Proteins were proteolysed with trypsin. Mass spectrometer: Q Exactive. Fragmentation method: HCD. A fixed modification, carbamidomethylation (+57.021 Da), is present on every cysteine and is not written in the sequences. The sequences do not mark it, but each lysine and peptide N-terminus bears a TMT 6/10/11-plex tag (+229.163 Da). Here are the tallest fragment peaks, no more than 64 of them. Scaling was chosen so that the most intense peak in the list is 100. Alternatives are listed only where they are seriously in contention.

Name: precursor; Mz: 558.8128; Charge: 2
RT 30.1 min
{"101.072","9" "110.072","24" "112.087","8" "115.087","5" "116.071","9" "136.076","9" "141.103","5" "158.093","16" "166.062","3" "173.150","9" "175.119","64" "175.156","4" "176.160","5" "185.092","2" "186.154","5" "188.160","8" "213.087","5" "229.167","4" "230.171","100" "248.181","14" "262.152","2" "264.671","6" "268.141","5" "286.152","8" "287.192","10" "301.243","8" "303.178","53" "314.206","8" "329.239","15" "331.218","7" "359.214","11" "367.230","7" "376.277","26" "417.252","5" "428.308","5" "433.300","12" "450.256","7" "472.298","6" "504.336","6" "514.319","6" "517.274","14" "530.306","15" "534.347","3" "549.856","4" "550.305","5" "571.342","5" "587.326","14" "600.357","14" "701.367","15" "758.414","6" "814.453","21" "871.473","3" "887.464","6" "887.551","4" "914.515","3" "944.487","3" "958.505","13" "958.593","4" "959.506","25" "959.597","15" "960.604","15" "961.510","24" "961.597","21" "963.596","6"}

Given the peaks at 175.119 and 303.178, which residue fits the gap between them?
Observed 128.059, residue mass 128.059, matched to glutamine (Q).

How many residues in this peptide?
It has 7 residues.

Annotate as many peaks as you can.
101.072	Imm-Q
112.087	Imm-R-NH3
158.093	y1-NH3
175.119	y1
230.171	intact tag
286.152	y2-NH3
303.178	y2
331.218	a1
359.214	b1
472.298	b2
530.306	y4
550.305	precursor-NH3²⁺
587.326	b3
701.367	b4
758.414	y6
814.453	b5

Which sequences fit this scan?
EIDNLQR
Conf.: 85%
Other candidates: VVGDVDGAR - 10%

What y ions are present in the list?
y1, y2, y4 and y6.